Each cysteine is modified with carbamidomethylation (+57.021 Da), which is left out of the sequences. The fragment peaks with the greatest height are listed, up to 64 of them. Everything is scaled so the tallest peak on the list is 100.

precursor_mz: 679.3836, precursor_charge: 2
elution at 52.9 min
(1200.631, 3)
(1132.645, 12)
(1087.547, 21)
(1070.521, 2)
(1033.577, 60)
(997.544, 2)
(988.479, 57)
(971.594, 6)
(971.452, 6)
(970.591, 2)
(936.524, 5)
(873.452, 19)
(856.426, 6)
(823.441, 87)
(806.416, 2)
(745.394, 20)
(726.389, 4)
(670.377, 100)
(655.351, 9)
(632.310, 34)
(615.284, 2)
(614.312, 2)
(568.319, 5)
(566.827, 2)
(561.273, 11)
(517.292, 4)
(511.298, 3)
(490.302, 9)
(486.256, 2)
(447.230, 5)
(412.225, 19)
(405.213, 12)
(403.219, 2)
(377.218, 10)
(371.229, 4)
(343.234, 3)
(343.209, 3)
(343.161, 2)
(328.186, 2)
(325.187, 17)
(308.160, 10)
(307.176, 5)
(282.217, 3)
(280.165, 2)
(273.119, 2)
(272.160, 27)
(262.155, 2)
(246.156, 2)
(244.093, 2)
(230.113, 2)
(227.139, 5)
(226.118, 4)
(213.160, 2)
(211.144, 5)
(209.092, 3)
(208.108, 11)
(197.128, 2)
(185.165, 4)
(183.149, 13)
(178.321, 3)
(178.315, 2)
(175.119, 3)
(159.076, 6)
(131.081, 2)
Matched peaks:
m/z 175.119: y1
m/z 246.156: y2
m/z 343.209: y3
m/z 511.298: y5
m/z 568.319: y6
m/z 655.351: y7
m/z 726.389: y8
m/z 823.441: y9
m/z 412.225: y9^2
m/z 936.524: y10
m/z 1033.577: y11
m/z 517.292: y11^2
m/z 1132.645: y12
m/z 566.827: y12^2
m/z 226.118: b2
m/z 325.187: b3
m/z 806.416: y9-NH3
m/z 403.219: y9-H2O^2
m/z 208.108: b2-H2O
m/z 209.092: b2-NH3
m/z 307.176: b3-H2O
m/z 308.160: b3-NH3
m/z 405.213: b4-NH3
m/z 997.544: b11-H2O
m/z 670.377: precursor-H2O^2
m/z 183.149: internal PL-CO
m/z 197.128: internal PV
m/z 211.144: internal PL
Possible sequences:
1) QPVPLPASGPAPAR: very high
Calculated mass: 1356.7514 Da | Share of listed intensity explained: 58% | Cleavages seen: 11 of 13 | Measured neutral mass: 1356.753 Da
Likely co-fragmented peptide: SALVDQLANSNAR (2+), giving b2 159.076, b3 272.160, b4 371.229, y4 447.230, b5 486.256, y5 561.273, b6 614.312, y6 632.310, y7 745.394, y8 873.452, y9 988.479, y10 1087.547, y11 1200.631

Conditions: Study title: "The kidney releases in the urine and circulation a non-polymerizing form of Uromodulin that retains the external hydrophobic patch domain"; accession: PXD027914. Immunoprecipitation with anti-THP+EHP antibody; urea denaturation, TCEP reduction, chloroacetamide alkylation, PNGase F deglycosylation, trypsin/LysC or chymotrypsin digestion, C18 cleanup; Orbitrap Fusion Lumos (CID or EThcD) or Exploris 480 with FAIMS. Experimental condition: organism: Homo sapiens; method: Orbitrap Fusion Lumos, trypsin digest, EThcD. Peptides were generated by digestion with trypsin. Fragmentation used: HCD.